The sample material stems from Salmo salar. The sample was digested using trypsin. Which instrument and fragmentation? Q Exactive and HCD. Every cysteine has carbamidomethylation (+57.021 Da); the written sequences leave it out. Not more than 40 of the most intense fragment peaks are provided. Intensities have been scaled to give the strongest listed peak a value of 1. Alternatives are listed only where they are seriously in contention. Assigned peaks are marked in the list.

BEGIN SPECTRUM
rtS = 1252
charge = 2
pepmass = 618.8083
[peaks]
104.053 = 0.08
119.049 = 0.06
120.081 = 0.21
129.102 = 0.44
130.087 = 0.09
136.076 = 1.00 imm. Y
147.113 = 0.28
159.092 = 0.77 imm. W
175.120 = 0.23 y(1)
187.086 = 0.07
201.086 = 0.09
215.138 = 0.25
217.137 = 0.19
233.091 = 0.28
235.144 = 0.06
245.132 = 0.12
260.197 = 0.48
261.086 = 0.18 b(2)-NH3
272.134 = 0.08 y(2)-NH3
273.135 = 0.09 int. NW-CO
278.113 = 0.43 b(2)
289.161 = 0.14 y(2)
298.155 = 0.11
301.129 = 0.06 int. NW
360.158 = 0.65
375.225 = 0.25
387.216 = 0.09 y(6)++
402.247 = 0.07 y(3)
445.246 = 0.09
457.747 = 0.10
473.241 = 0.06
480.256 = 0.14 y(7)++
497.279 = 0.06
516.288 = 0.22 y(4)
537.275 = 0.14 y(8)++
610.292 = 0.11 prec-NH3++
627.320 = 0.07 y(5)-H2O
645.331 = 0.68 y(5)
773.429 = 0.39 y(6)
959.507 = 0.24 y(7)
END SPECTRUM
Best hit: YNWKENLNR
Probability: 0.99
Runners-up: n/a
Modified residues: none | Elemental formula: C55H81N17O16 | Theoretical neutral mass: 1235.6047 Da | Precursor mass error: -2.2 ppm | Explained intensity: 56% | Bonds covered: 8 of 8